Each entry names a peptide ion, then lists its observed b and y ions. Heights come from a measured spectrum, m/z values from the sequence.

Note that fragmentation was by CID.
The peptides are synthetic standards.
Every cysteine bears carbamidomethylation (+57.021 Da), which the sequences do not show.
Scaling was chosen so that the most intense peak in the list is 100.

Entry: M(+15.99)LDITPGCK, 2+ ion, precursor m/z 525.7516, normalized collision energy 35
231.1125	1	y4^2
261.1267	31	b2
281.6363	1	y5^2
307.1435	2	y2
364.1649	4	y3
376.1537	32	b3
452.2339	1	y8^2
461.2177	100	y4
489.2378	27	b4
562.2654	58	y5
590.2854	33	b5
675.3494	41	y6
687.3382	2	b6
744.3597	1	b7
790.3763	97	y7
903.4604	5	y8
904.3903	4	b8

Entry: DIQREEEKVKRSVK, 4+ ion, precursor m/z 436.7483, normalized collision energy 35
147.1128	1	y1
167.1103	1	y3^2
229.1183	3	b2
239.4974	1	y6^3
245.1608	1	y4^2
246.1812	1	y2
257.1426	1	b4^2
282.1957	1	y7^3
309.2083	1	y5^2
321.6639	1	b5^2
325.2100	4	y8^3
333.2133	1	y3
357.1768	1	b3
358.7425	2	y6^2
368.2242	2	y9^3
386.1852	1	b6^2
419.2262	1	b10^3
422.7900	3	y7^2
450.7065	1	b7^2
463.2720	13	y11^3
471.2599	1	b11^3
487.3113	5	y8^2
489.3144	1	y4
500.2706	62	b12^3
505.9583	100	y12^3
513.2780	1	b4
533.2934	3	b13^3
543.6530	4	y13^3
551.8326	1	y9^2
564.2882	1	b9^2
616.3539	1	y10^2
617.4093	1	y5
628.3357	1	b10^2
642.3206	1	b5
694.4044	3	y11^2
706.3862	1	b11^2
716.4777	1	y6
758.4337	1	y12^2
771.3632	3	b6
799.4365	1	b13^2
844.5727	1	y7
900.4058	1	b7
1028.5007	1	b8

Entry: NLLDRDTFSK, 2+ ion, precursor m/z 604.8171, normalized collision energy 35
228.1343	14	b2
234.1448	19	y2
299.1476	2	y5^2
306.6768	1	b5^2
341.2183	16	b3
364.1903	1	b6^2
377.1981	8	y6^2
381.2133	10	y3
414.7141	1	b7^2
434.7116	6	y7^2
456.2453	13	b4
482.2609	77	y4
488.2484	4	b8^2
491.2536	39	y8^2
531.7643	5	b9^2
547.7957	27	y9^2
597.2878	23	y5
612.3464	3	b5
727.3734	100	b6
753.3890	49	y6
828.4210	16	b7
868.4159	29	y7
975.4894	51	b8
981.5000	44	y8
1062.5215	43	b9
1094.5841	1	y9